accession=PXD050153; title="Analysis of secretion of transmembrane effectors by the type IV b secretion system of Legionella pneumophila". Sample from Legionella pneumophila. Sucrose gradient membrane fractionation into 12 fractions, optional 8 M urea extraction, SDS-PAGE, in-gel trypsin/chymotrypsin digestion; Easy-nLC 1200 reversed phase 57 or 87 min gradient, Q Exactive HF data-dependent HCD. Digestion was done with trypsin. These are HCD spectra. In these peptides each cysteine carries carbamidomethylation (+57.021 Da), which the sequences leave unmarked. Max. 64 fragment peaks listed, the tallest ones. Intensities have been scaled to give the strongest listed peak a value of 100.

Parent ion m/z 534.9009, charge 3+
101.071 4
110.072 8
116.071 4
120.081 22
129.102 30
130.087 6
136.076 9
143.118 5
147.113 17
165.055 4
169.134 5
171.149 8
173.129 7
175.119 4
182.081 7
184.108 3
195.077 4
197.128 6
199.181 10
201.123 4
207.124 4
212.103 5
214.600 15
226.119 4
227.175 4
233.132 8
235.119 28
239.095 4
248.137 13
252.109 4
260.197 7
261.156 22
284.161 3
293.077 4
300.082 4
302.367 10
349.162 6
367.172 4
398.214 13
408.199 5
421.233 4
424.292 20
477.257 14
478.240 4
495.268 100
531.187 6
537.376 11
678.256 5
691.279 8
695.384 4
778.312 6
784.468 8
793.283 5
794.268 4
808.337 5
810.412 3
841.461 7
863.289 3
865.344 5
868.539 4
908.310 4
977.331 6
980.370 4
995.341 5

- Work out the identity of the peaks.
  147.113 [y_1 +K] | 261.156 [y_2 +N] | 398.214 [y_3 +H] | 495.268 [y_4 +P] | 248.137 [y_4++] | 695.384 [y_6 +SI] | 810.412 [y_7 +D] | 212.103 [b_2 +NP] | 531.187 [b_5 +DM(ox)G] | 678.256 [b_6 +F] | 793.283 [b_7 +D] | 908.310 [b_8 +D] | 995.341 [b_9 +S] | 129.102 [y_1-H2O] | 130.087 [y_1-NH3] | 477.257 [y_4-H2O] | 478.240 [y_4-NH3] | 195.077 [b_2-NH3] | 977.331 [b_9-H2O] | 184.108 [a_2] | 173.129 [internal-SI-CO] | 201.123 [internal-SI] | 207.124 [internal-PH-CO] | 235.119 [internal-PH] | 252.109 [internal-HN] | 349.162 [internal-PHN] | 110.072 [imm H] | 120.081 [imm F]

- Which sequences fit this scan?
  1. NPDM(ox)GFDDSIPHNK 95%

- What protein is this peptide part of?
  Lpg1803 family Dot/Icm T4SS effector (JBJ86_07930, A0A133X5K9), residues 160 to 173 (other genes whose proteins hold it: 1).

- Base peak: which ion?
  It is y_4 at m/z 495.268: the last 4 residues (PHNK), charge 1+.